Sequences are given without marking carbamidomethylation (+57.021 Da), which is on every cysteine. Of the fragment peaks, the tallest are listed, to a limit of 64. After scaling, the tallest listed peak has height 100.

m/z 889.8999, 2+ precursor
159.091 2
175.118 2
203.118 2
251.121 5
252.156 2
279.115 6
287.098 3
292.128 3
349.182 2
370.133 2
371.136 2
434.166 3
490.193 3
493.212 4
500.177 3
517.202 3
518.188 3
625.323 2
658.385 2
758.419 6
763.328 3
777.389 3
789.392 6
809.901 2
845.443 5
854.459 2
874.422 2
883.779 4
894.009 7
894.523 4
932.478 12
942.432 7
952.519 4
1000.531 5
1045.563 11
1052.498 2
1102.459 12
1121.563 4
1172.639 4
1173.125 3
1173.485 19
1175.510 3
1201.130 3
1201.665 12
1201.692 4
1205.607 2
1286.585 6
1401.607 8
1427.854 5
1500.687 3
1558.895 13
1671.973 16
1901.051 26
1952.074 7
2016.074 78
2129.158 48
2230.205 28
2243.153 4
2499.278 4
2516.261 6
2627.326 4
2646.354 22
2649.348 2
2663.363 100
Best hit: FMVDIACGMEYLSSR
Conf.: very likely
Calculated monoisotopic mass: 1777.7837 Da
Precursor error: +0.8 ppm
Cleavages seen: 9 of 14
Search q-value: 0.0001
From protein: Tyrosine-protein kinase receptor TYRO3 (TYRO3, Q06418)
Location: 635-649
Taxon: Homo sapiens
Precursor neutral mass: 1777.785 Da
Peaks accounted for: 175.118 y1 +R; 349.182 y3 +SS; 625.323 y5 +YL; 942.432 y8 +GME; 1102.459 y9 +C; 1173.485 y10 +A; 1286.585 y11 +I; 1401.607 y12 +D; 1500.687 y13 +V; 279.115 b2 +FM; 493.212 b4 +VD; 251.121 a2

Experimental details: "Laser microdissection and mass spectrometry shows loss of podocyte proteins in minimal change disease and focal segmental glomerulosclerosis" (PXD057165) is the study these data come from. The sample was obtained from Homo sapiens. Recorded for this sample: material: kidney glomeruli (laser-microdissected, FFPE biopsy); clinical group: membranous nephropathy. Protease for the digest: trypsin. The mass spectrometer was Q Exactive.